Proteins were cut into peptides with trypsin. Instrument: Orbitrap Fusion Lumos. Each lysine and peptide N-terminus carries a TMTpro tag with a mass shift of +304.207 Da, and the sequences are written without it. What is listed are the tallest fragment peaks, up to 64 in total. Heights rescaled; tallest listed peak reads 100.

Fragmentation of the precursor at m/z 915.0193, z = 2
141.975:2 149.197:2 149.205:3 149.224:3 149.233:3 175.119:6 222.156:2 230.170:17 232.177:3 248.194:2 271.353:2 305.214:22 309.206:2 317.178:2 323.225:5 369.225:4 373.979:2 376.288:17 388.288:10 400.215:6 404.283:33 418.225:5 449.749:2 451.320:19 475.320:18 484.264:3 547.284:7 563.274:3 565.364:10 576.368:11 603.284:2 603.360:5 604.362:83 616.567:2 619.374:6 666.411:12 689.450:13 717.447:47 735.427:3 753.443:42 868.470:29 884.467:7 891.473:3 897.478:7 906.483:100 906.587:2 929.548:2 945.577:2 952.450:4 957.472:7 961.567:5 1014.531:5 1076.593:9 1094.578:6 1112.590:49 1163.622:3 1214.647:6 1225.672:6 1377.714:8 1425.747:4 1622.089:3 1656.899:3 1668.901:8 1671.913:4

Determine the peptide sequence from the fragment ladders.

Since the precursor at m/z 915.0193 has charge 2+, its neutral mass is 1828.024 Da.

y series, read from the C-terminus, beginning at water plus a proton (19.018):
y1 451.320: +432.302 = K(+304.21)
y2 565.364: +114.044 = N
y3 666.411: +101.047 = T
y4 753.443: +87.032 = S
y5 868.470: +115.027 = perhaps D
y7 1112.590: +244.120 = possibly F + P, or L/I + M (order not shown)
y8 1225.672: +113.082 = L/I
y10 1425.747: +200.075 = possibly A + E, or C + P (order not shown)
Last y ion to MH+: 403.28 = V with the terminal +304.21

Reading from the N-terminal end, the b series starts at a proton (1.007):
b1 404.283: +403.276 = V with the terminal +304.21
b2 475.320: +71.037 = A
b3 604.362: +129.042 = E
b4 717.447: +113.085 = L/I
b6 961.567: +244.120 = possibly F + P, or L/I + M (order not shown)
b7 1076.593: +115.026 = perhaps D
b8 1163.622: +87.029 = S
Gap between the last b ion and the whole peptide (MH+, less water): 647.40 = an unresolved gap

From these steps alone: VAEL{244.120}{115.026}STNK. L stands for leucine or isoleucine, which have the same mass.

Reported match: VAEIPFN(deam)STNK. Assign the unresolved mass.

244.120: PF, 244.121 by calculation
115.026: N(deam), 115.027 by calculation
Peptide mass: 1828.023 Da (calculated).

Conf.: 99%
Interpreted peaks: 305.214 [cleaved tag], 376.288 [a(1)], 404.283 [b(1)], 451.320 [y(1)], 475.320 [b(2)], 565.364 [y(2)], 576.368 [a(3)], 604.362 [b(3)], 666.411 [y(3)], 689.450 [a(4)], 717.447 [b(4)], 735.427 [y(4)-18], 753.443 [y(4)], 868.470 [y(5)], 961.567 [b(6)], 1076.593 [b(7)], 1094.578 [y(7)-18], 1112.590 [y(7)], 1163.622 [b(8)], 1225.672 [y(8)], 1425.747 [y(10)]